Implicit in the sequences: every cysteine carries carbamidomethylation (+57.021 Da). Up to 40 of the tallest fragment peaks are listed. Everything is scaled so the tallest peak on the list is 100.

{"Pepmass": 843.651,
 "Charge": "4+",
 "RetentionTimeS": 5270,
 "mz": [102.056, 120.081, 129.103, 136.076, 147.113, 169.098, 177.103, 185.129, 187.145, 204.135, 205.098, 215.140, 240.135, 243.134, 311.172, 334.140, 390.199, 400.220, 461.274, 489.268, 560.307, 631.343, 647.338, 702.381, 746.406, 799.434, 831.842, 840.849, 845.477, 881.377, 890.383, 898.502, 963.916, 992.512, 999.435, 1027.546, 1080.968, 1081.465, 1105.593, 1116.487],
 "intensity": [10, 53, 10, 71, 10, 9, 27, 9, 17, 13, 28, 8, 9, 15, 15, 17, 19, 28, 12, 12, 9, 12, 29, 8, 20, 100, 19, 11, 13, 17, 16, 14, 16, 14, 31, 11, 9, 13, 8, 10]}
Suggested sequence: DGAHHGPTM(ox)WAGTNSGSVFAYALEVPAAAVGGEK
Reliability: 0.90
Modified residues: oxidation on M9; Elemental formula: C148H219N41O48S; Matched intensity: 74%; Cleavages seen: 15 of 33; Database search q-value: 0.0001; Source protein: Lethal(2) giant larvae protein homolog 1 (LLGL1, Q15334)
Peak labels:
ion	m/z
imm(E)	102.056
imm(F)	120.081
y1-18	129.103
imm(Y)	136.076
y1	147.113
int. PA	169.098
int. AL	185.129
int. LE-28	215.140
int. PAA	240.135
int. LE	243.134
int. PAAA	311.172
y4	390.199
y9(2+)	400.220
y5	489.268
y6	560.307
y7	631.343
y8	702.381
y9	799.434
b17-18(2+)	831.842
b17(2+)	840.849
b18-18(2+)	881.377
b18(2+)	890.383
y10	898.502
b19(2+)	963.916
b20(2+)	999.435
y11	1027.546
b21(2+)	1080.968
b21(2+) 13C	1081.465
b22(2+)	1116.487
Looks chimeric with: GFEFTLM(ox)VVGESGLGK/2 at m/z 843.93, with y2 204.135, b2 205.098, b3 334.140, y5 461.274, y7 647.338, y8 746.406, y9 845.477, y10 992.512, y11 1105.593

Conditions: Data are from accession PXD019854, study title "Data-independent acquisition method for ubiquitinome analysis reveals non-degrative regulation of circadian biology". Species sampled: Homo sapiens. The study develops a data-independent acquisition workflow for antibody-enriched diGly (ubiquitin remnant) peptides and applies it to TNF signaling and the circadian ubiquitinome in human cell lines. Experimental condition: strain: U2OS; material: cells; treatment: MG132 (proteasome inhibitor); dose: 10 µM; time: 4 h; medium: DMEM with 10% fetal bovine serum; extract: diGly (K-ε-GG) antibody enrichment; fraction: pool P2. The protease here was trypsin. MS2 spectra: HCD, acquired on Q Exactive.